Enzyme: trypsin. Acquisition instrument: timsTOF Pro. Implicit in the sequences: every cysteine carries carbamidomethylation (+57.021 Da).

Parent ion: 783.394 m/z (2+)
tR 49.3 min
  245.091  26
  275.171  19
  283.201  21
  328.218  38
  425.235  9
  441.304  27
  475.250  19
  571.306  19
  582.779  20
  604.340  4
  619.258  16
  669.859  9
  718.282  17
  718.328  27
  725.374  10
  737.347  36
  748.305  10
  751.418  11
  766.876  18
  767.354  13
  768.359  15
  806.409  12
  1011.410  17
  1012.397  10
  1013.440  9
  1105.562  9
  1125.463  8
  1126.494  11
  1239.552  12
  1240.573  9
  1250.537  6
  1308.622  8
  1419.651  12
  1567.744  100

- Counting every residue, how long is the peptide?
  13 residues.

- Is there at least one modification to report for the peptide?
  No, none to report.

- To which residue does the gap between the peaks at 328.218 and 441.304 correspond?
  The step is 113.086; leucine or isoleucine (L/I) has residue mass 113.084 and matches it.

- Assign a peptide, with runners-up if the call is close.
  1) TLILNEDYEEAQK (prob. 90%)

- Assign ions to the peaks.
  275.171: y2, 328.218: b3, 441.304: b4, 475.250: y4, 767.354: y6, 1011.410: y8, 1125.463: y9, 1419.651: b12

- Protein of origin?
  Uncharacterized protein (SAMN05444388_104122, A0A1M5MC80), residues 81 to 93.

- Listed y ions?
  y2, y4, y6, y8 and y9.

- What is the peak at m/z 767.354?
  The signal at m/z 767.354 corresponds to y6, namely the last 6 residues (YEEAQK), charge 1+.